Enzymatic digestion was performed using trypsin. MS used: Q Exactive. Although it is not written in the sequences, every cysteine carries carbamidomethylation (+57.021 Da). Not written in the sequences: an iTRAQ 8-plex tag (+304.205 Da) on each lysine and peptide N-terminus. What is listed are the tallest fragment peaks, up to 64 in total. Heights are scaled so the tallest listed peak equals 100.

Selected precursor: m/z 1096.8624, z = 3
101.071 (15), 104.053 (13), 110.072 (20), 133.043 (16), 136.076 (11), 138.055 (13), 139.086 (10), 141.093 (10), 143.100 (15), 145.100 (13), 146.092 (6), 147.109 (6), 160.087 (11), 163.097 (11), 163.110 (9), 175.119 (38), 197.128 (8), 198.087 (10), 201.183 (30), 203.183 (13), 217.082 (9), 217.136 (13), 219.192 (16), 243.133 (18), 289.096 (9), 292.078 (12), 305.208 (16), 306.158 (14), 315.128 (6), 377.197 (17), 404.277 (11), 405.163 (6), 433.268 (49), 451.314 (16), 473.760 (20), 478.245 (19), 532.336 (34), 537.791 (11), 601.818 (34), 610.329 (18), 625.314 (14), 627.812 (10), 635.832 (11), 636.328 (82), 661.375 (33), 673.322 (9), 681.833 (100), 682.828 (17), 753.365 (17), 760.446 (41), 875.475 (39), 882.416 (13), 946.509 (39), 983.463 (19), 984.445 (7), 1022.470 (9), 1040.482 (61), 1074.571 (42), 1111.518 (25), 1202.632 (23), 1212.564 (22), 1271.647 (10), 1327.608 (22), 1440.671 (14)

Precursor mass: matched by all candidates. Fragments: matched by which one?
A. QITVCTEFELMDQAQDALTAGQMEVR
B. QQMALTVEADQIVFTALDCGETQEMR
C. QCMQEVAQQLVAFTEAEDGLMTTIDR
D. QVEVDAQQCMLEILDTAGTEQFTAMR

QVEVDAQQCMLEILDTAGTEQFTAMR, labeled D.

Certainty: 99%
Peak assignments:
- 101.071: imm Q
- 104.053: imm M
- 133.043: imm C(cam)
- 175.119: y1
- 217.082: internal DT
- 243.133: internal LE
- 289.096: internal QC
- 292.078: internal CM
- 306.158: y2
- 315.128: internal DAQ
- 377.197: y3
- 405.163: internal CML
- 433.268: b1
- 478.245: y4
- 532.336: b2
- 625.314: y5
- 661.375: b3
- 753.365: y6
- 760.446: b4
- 875.475: b5
- 882.416: y7
- 946.509: b6
- 983.463: y8
- 1022.470: y9-H2O
- 1040.482: y9
- 1074.571: b7
- 1111.518: y10
- 1202.632: b8
- 1212.564: y11
- 1327.608: y12
- 1440.671: y13